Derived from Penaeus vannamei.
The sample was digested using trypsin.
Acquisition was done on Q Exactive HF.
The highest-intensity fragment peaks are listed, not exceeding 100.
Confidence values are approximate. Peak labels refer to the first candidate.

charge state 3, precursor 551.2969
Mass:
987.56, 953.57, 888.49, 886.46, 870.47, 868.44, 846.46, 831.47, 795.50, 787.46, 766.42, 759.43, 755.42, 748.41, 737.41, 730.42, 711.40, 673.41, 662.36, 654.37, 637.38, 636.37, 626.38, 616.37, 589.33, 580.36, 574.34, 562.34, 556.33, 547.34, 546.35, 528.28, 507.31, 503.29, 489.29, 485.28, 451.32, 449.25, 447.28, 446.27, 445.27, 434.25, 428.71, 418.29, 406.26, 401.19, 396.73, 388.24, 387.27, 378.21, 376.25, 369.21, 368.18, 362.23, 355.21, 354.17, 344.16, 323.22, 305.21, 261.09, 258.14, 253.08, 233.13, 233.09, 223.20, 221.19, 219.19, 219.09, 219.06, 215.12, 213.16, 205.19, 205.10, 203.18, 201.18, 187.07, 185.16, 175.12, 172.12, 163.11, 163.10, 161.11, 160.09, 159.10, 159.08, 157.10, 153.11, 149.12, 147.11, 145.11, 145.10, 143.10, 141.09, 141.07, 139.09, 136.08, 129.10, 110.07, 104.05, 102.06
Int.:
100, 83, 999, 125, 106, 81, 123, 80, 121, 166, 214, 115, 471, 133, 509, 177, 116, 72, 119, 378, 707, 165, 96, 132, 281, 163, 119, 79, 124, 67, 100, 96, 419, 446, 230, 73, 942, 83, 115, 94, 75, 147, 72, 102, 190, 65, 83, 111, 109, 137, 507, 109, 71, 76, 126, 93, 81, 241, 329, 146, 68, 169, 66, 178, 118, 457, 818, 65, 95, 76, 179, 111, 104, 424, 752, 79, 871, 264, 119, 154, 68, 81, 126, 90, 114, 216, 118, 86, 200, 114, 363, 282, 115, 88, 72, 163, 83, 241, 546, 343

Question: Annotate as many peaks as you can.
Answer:
y1+ +K[+304.2054] 451.32
y2+ +E 580.36
y3+ +G 637.38
y4+ +E 766.42
b1+ +[+304.2054]-T 406.26
b2+ +T 507.31
b3+ +F 654.37
b4+ +T 755.42
b5+ +M 886.46
y2-H2O+ 562.34
y4-H2O+ 748.41
b2-H2O+ 489.29
b3-H2O+ 636.37
b4-H2O+ 737.41
b5-H2O+ 868.44
a3+ 626.38
Imm-E 102.06
Imm-M 104.05

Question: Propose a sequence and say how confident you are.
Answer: [+304.2054]-TTFTMEGEK[+304.2054]
Assignment confidence: very high

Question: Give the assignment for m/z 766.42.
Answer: The identity of the m/z 766.42 peak is y4+: the last 4 residues (EGEK), charge 1+.

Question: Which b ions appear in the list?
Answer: b1, b2, b3, b4 and b5.